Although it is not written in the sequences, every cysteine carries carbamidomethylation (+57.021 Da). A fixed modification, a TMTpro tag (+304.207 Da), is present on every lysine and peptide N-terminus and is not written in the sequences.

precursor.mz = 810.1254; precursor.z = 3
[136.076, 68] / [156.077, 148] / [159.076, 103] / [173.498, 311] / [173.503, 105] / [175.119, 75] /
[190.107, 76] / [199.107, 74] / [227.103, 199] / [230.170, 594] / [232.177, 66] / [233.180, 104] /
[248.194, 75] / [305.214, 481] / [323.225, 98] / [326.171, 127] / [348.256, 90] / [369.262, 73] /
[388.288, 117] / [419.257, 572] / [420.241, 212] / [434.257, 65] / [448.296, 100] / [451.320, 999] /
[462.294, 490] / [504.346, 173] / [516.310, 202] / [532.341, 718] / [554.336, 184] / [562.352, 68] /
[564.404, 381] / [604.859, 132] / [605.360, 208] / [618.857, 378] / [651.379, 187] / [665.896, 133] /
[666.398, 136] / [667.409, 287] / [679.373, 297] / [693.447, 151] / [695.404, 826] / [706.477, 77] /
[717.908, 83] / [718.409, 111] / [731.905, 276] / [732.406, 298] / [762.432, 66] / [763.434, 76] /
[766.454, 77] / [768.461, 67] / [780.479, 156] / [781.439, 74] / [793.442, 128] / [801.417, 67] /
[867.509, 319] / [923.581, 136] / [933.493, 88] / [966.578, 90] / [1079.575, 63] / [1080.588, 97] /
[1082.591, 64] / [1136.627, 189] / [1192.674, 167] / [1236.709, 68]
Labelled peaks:
451.320 → y1+
564.404 → y2+
693.447 → y3+
780.479 → y4+
867.509 → y5+
434.257 → y5++
966.578 → y6+
1192.674 → y8+
369.262 → b1++
923.581 → b3+
462.294 → b3++
554.336 → b5++
1236.709 → b6+
618.857 → b6++
731.905 → b8++
781.439 → b9++
326.171 → internal-PEV
305.214 → cleaved tag
732.406 → b8++ isotope
Peptide call: KGEPSEPEVSSEIK
Assignment confidence: very strong
Monoisotopic mass: 2427.3679 Da; Mass error: -5.5 ppm; Bond coverage: 10 of 13; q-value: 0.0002; Source protein: peptidylprolyl isomerase (Fkbp15, A0A8I6A7U0); Location: 1005-1018; Measured neutral mass: 2427.354 Da

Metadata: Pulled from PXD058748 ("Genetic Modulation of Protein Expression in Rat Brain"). The sample analysed here came from Rattus norvegicus. Conditions of this sample: material: whole brain. The enzyme used for digestion was trypsin. Spectra from Orbitrap Fusion, fragmentation method HCD.